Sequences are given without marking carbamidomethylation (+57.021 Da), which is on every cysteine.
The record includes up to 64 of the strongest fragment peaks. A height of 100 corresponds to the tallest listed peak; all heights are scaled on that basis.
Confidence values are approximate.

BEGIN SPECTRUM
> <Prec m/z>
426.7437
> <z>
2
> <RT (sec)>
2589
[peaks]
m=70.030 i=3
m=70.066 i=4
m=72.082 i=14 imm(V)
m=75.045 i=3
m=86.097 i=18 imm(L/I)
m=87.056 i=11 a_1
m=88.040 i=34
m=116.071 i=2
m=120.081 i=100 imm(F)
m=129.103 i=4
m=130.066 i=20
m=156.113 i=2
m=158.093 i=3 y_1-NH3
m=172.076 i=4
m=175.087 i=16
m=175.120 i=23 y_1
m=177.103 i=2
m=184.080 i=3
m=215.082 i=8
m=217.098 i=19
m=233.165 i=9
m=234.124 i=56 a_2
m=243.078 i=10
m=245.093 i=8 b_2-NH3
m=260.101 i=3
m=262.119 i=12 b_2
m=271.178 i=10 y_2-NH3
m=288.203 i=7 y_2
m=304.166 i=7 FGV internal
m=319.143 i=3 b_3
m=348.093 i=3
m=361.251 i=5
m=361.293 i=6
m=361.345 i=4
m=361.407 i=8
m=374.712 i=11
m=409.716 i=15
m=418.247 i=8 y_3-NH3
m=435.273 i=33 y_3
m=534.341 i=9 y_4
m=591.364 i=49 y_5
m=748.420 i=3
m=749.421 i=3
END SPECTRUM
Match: NFGVFIR 99%
Elemental formula: C41H61N11O9 | Precursor mass error: +8.8 ppm | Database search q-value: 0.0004 | Neutral mass: 851.473 Da

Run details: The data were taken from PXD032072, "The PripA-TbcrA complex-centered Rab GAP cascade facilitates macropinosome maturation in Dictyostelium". organism=Dictyostelium discoideum. The study identifies the PripA-TbcrA complex acting as a Rab GAP cascade during macropinosome maturation in Dictyostelium. Proteins bound to PripA-GFP were pulled down with anti-GFP beads, separated by SDS-PAGE, and each lane was cut into three slices for LC-MS/MS. Cleavage enzyme: trypsin. Precursors were fragmented using HCD; instrument: Q Exactive.